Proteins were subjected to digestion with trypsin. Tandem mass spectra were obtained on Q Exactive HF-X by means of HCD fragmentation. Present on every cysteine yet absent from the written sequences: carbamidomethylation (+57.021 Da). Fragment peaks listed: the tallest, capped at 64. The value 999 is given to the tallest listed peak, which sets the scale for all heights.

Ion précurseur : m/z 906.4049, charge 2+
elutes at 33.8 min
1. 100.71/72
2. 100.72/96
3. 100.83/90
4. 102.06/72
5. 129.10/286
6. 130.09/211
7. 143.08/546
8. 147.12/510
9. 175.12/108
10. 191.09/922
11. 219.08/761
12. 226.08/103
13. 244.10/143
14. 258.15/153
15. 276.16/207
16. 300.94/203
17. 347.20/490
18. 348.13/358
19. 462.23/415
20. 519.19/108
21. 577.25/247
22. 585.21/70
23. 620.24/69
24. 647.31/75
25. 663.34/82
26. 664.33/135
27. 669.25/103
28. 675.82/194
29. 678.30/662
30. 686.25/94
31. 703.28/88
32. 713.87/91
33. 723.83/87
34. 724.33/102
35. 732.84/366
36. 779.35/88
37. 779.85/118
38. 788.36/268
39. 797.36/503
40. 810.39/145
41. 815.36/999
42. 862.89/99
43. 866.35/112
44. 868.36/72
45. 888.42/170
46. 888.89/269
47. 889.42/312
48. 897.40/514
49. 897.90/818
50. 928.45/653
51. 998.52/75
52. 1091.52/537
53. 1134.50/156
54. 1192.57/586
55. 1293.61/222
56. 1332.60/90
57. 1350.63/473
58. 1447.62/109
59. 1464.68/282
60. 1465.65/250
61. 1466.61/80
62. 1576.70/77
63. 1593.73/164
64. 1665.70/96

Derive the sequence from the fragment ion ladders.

The precursor at m/z 906.4049, charge 2+, has a neutral mass of 1810.795 Da.

y ladder as read from the C-terminus, with water plus a proton (19.018) as the base:
y1 147.12: +128.10 = K
y2 276.16: +129.04 = E
y3 347.20: +71.04 = A
y4 462.23: +115.03 = D
y5 577.25: +115.02 = D
y6 678.30: +101.05 = T
y7 815.36: +137.06 = H
y8 928.45: +113.09 = L/I
y9 1091.52: +163.07 = Y
y10 1192.57: +101.05 = T
y11 1293.61: +101.04 = T
y12 1350.63: +57.02 = G
y13 1464.68: +114.05 = N
y14 1593.73: +129.05 = E
MH+ exceeds the last y ion by 218.07, corresponding to a gap that may be A + M(+15.99), or M + S (this step gives no order)

From the N-terminus, the b series, with one proton (1.007) as its origin:
b2 219.08: +218.07 = a gap that may be A + M(+15.99), or M + S (this step gives no order)
b3 348.13: +129.05 = E
b5 519.19: +171.06 = a gap that may be G + N (this step gives no order)
b6 620.24: +101.05 = T
b? 1134.50: +514.26 = an unassigned stretch
b? 1665.70: +531.20 = an unassigned stretch
Delta (MH+ - H2O - last b): 128.09 = K

Reading, N- to C-terminus: {218.07}ENGTTYLHTDDAEK (unresolved stretches are given as masses). Leu and Ile weigh the same, so both are written L.

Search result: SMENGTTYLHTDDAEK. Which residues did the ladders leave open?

218.07: SM, 218.073 by calculation
Its calculated mass is 1810.768 Da, and the precursor gives 1810.795.

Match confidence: high
Peak identities:
y7: 815.36
a2: 191.09
parent-NH3++: 897.90
b2: 219.08
y6: 678.30
y8: 928.45
y10: 1192.57
y9: 1091.52
parent-H2O++: 897.40
y1: 147.12
y14++: 797.36
y3: 347.20
y12: 1350.63
y4: 462.23
y13++: 732.84
b3: 348.13
y1-H2O: 129.10
y13: 1464.68
y14-H2O++: 788.36
y5: 577.25
y11: 1293.61
y1-NH3: 130.09
y2: 276.16
y12++: 675.82
y14: 1593.73
b10: 1134.50
y2-H2O: 258.15
internal EN: 244.10
b8-H2O: 866.35
b5: 519.19
internal EN-H2O: 226.08
y13-NH3++: 724.33
y15++: 862.89
b15: 1665.70
b7-H2O: 703.28
y13-H2O++: 723.83
y14-NH3: 1576.70
y11++: 647.31
imm(E): 102.06
b6: 620.24